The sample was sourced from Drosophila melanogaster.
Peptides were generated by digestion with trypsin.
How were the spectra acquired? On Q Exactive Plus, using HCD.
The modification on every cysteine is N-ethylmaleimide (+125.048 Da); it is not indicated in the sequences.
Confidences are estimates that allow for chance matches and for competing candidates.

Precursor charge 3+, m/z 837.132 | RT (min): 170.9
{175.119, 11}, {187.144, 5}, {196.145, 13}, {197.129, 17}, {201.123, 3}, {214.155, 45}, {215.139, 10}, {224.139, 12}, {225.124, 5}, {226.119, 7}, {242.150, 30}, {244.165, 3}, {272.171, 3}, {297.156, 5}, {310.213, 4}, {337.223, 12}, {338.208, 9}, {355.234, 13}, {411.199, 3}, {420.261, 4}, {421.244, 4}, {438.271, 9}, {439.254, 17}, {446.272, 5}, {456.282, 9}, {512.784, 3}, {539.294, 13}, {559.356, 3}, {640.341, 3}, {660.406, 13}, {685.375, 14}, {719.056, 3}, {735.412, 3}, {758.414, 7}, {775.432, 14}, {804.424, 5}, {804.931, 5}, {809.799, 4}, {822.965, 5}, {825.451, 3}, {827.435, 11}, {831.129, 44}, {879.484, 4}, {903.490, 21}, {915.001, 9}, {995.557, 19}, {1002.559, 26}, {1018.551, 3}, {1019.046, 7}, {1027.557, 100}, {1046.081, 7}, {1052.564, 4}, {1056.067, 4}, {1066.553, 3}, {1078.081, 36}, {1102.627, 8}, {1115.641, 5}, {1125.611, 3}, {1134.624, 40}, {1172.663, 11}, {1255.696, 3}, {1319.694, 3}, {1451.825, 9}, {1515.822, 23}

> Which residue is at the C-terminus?
That is arginine (R).

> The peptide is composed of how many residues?
Its length is 23 residues.

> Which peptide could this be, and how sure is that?
QIITPQANKPVM(+15.99)GIVQDTLTAVR
Chance of being right: 99%

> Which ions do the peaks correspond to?
175.12 (y(1)); 187.14 (IT-CO internal); 197.13 (PV internal); 214.16 (a(2)); 215.14 (IT internal); 224.14 (b(2)-H2O); 225.12 (b(2)-NH3); 226.12 (PQ internal); 242.15 (b(2)); 297.16 (PQA internal); 337.22 (b(3)-H2O); 338.21 (b(3)-NH3); 355.23 (b(3)); 411.20 (PQAN internal); 438.27 (b(4)-H2O); 439.25 (b(4)-NH3); 446.27 (y(4)); 456.28 (b(4)); 539.29 (PQANK internal); 559.36 (y(5)); 660.41 (y(6)); 719.06 (y(20)^3); 758.41 (y(14)^2); 775.43 (y(7)); 831.13 (p-H2O^3); 879.48 (y(16)^2); 903.49 (y(8)); 915.00 (y(17)^2); 995.56 (y(19)-CH4SO^2); 1002.56 (y(9)); 1018.55 (y(19)-H2O^2); 1019.05 (y(19)-NH3^2); 1027.56 (y(19)^2); 1046.08 (y(20)-CH4SO^2); 1078.08 (y(20)^2); 1102.63 (y(21)-CH4SO^2); 1115.64 (y(10)); 1125.61 (y(21)-H2O^2); 1134.62 (y(21)^2); 1172.66 (y(11)); 1255.70 (y(12)-CH4SO); 1319.69 (y(12)); 1451.83 (y(14)-CH4SO); 1515.82 (y(14))